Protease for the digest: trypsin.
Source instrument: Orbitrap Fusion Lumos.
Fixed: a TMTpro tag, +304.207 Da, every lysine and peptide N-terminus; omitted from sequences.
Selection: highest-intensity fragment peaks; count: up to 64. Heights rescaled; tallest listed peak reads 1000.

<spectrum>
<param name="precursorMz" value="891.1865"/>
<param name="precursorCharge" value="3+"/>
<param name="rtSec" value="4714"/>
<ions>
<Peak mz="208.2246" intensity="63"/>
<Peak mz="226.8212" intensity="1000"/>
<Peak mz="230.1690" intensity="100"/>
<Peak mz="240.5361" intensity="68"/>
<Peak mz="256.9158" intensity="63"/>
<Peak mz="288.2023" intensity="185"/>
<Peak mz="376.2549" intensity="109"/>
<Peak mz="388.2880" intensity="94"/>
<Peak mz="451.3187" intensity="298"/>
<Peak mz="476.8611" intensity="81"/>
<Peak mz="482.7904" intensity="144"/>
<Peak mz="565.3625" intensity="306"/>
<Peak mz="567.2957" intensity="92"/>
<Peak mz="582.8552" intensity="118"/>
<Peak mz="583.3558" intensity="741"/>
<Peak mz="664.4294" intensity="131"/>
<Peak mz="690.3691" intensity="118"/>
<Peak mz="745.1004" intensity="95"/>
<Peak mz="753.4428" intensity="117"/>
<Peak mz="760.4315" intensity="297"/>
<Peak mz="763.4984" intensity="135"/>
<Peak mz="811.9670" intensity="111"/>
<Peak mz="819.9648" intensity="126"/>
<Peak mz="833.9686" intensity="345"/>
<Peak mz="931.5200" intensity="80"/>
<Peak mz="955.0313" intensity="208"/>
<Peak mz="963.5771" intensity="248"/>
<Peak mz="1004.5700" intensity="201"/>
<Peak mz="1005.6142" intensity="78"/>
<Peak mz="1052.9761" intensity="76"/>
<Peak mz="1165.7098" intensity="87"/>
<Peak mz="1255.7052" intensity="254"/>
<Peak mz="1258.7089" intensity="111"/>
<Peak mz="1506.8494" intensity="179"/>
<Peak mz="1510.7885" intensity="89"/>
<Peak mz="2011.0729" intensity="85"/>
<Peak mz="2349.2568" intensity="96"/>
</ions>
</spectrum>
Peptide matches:
- AIEKDPEQFIEVVNK (confidence 0.99)
Elemental formula: C103[13C]21H202N22[15N]6O35
Monoisotopic mass: 2670.5414 Da
Bonds covered: 8 of 14
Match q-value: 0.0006
Taxon: Bdellovibrio bacteriovorus
Peptide ends: one end was not made by the enzyme
Order not shown by the fragments: I2-D5, P6-Q8, I10-E11
Fragment ions: 376.2549 (b1) | 451.3187 (y1) | 565.3625 (y2) | 583.3558 (b5++) | 664.4294 (y3) | 760.4315 (b8++) | 763.4984 (y4) | 833.9686 (b9++) | 955.0313 (b11++) | 1004.5700 (b12++) | 1005.6142 (y6) | 1165.7098 (b5) | 1506.8494 (y10)